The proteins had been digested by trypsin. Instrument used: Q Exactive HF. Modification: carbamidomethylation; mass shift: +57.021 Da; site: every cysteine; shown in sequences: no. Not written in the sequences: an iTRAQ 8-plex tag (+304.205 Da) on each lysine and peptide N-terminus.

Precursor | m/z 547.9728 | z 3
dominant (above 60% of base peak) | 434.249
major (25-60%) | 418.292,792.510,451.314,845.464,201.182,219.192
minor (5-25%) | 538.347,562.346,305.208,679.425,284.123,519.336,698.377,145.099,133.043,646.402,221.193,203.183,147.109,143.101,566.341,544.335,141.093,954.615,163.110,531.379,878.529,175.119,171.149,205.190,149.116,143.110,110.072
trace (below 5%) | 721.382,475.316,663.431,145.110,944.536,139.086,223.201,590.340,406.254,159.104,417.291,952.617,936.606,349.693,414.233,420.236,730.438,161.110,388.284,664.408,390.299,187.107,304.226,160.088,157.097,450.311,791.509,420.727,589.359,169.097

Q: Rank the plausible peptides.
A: {"LGSPADVCSK": "very strong"}

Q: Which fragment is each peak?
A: 133.043 -> Imm-C(cam), 284.123 -> internal-PAD, 349.693 -> y3^2, 390.299 -> a1, 418.292 -> b1, 451.314 -> y1, 475.316 -> b2, 538.347 -> y2, 544.335 -> b3-H2O, 562.346 -> b3, 698.377 -> y3, 730.438 -> b5, 845.464 -> b6, 944.536 -> b7

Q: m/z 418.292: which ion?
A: The peak at m/z 418.292 is the ion b1, which here means the first residue (L), charge 1+.

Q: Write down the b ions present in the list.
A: b1, b2, b3, b5, b6 and b7.